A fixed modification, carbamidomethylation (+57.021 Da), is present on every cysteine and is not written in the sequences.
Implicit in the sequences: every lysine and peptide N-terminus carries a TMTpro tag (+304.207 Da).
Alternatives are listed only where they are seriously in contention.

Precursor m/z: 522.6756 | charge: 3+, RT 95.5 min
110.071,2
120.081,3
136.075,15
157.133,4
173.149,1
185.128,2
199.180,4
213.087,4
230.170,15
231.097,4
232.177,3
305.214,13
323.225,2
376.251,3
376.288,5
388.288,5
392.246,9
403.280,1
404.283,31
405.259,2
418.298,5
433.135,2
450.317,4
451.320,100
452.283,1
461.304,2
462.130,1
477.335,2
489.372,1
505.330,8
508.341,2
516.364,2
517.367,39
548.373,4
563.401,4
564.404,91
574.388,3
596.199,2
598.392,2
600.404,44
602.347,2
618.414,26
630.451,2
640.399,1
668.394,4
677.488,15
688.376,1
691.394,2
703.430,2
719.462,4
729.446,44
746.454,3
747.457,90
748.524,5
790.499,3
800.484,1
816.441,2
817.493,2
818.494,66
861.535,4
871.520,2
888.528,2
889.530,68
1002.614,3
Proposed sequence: VITEAAILK
Probability: 99%
Modifications: only the fixed ones
Elemental formula: C60[13C]14H130N12[15N]4O19
Calculated mass: 1565.0049 Da
Error: +0.0 ppm
Backbone bonds with an ion: 8 of 8
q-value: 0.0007
Protein's organism: Mus musculus
Residues the ladder does not order: none
Identified fragments: y1 = 451.320 | y2 = 564.404 | y3 = 677.488 | y4 = 748.524 | b1 = 404.283 | b2 = 517.367 | b3 = 618.414 | b4 = 747.457 | b5 = 818.494 | b6 = 889.530 | b7 = 1002.614 | b3-H2O = 600.404 | b4-H2O = 729.446 | b5-H2O = 800.484 | b6-H2O = 871.520 | a1 = 376.288 | a2 = 489.372 | a4 = 719.462 | a5 = 790.499 | a6 = 861.535 | int(AI-CO) = 157.133 | int(AI) = 185.128 | int(TE-H2O) = 213.087 | int(TE) = 231.097 | intact tag = 305.214

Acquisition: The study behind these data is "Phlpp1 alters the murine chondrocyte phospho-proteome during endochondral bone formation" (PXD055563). The sample under study is from Mus musculus. Recorded for this sample: material: chondrocytes; extract: total protein (unenriched); fraction: 01. Digested with trypsin. For these measurements the instrument was Orbitrap Fusion Lumos.